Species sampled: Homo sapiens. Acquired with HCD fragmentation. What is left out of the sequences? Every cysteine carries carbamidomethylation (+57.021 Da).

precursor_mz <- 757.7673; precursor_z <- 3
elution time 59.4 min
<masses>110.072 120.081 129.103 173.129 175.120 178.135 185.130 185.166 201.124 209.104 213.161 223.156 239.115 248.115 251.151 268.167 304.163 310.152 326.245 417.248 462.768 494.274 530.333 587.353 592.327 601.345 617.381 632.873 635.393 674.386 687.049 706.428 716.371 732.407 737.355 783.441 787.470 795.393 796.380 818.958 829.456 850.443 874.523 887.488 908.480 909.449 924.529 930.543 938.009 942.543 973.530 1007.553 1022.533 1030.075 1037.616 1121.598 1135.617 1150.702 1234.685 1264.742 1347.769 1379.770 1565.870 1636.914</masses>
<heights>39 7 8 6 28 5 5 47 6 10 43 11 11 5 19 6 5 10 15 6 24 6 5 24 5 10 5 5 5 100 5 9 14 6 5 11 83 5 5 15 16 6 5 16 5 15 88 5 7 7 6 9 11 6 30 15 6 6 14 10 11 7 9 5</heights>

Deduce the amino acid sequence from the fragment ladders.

The precursor, m/z 757.7673 with charge state 3+, has neutral mass 2270.280 Da.

y series (read from the C-terminus; start 19.018, water plus a proton):
y1 175.120: +156.102 = R
y2 304.163: +129.043 = E
y3 417.248: +113.085 = L/I
y4 530.333: +113.085 = L/I
y5 587.353: +57.020 = G
y6 674.386: +87.033 = S
y7 787.470: +113.084 = L/I
y8 924.529: +137.059 = H
y9 1037.616: +113.087 = L/I
y10 1150.702: +113.086 = L/I
y11 1264.742: +114.040 = N
y12 1379.770: +115.028 = D
y14 1565.870: +186.100 = a gap, perhaps S + V
y15 1636.914: +71.044 = A
Interval from the last y ion to the full peptide (MH+): 634.37 = an unread stretch

Series: b; read from: N-terminus; start: a proton (1.007):
b2 213.161: +212.154 = a gap, perhaps L/I + V
b3 326.245: +113.084 = L/I
b? 635.393: +309.148 = an unread stretch
b? 706.428: +71.035 = A
b? 1007.553: +301.125 = a gap, perhaps D + W
b? 1121.598: +114.045 = N
b? 1234.685: +113.087 = L/I
b? 1347.769: +113.084 = L/I

These steps get as far as <212.154>L<309.148>A<186.100>DNLLHLSGLLER, leaving the gaps open. Leu and Ile weigh the same, so both are written L.

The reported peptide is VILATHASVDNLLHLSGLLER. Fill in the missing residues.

VI accounts for the 212.154 gap (calc. 212.152).
ATH accounts for the 309.148 gap (calc. 309.144).
SV accounts for the 186.100 gap (calc. 186.100).
Its calculated mass is 2270.275 Da, and the precursor gives 2270.280.

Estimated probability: 99%
Peaks accounted for: {"674.386": "y6", "924.529": "y8", "787.470": "y7", "185.166": "a2", "213.161": "b2", "110.072": "immonium H", "1037.616": "y9", "175.120": "y1", "587.353": "y5", "462.768": "y8++", "251.151": "internal-LH", "887.488": "y16++", "1121.598": "b11", "326.245": "b3", "818.958": "y15++", "1234.685": "b12", "1347.769": "b13", "783.441": "y14++", "239.115": "internal-TH", "223.156": "internal-LH-CO", "310.152": "internal-ATH", "1264.742": "y11", "209.104": "internal-HA", "1007.553": "b10", "706.428": "b7", "1565.870": "y14", "938.009": "y17++", "1379.770": "y12", "173.129": "internal-LS-CO", "1030.075": "y19++", "1150.702": "y10", "201.124": "internal-LS", "417.248": "y3", "973.530": "y18++", "185.130": "internal-LA", "687.049": "y19+++", "617.381": "b6-H2O", "632.873": "y11++", "304.163": "y2", "635.393": "b6", "530.333": "y4", "1636.914": "y15", "874.523": "b9-H2O"}